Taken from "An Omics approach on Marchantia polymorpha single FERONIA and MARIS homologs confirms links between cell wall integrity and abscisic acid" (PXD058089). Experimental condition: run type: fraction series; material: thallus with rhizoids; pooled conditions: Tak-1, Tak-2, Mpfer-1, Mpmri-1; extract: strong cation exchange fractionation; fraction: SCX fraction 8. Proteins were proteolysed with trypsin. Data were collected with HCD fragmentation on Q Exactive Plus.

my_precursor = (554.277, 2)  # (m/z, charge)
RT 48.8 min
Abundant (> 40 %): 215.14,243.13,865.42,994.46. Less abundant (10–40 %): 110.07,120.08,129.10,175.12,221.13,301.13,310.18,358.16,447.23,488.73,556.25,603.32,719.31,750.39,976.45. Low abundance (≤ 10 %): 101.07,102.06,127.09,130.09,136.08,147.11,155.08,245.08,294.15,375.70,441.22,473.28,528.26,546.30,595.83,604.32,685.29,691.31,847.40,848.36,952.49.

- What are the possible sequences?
  IEDFGVHYK (0.99)

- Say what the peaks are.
  a2	215.14
y7	865.42
y8	994.46
b2	243.13
y6	750.39
y3	447.23
y5	603.32
b3	358.16
y2	310.18
y8-18	976.45
H immonium	110.07
y8-18^2+	488.73
y1-18	129.10
int HY	301.13
F immonium	120.08
Y immonium	136.08
y1	147.11
E immonium	102.06
int GVH	294.15
y7-18	847.40
y6^2+	375.70
y1-17	130.09
y4	546.30
int ED	245.08
int FGVH	441.22

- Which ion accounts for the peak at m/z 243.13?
  You are looking at b2 at m/z 243.13, which corresponds to the first 2 residues (IE), charge 1+.

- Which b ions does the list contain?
  b2 and b3.

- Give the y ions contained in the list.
  y1, y2, y3, y4, y5, y6, y7 and y8.

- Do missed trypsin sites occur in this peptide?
  There are none.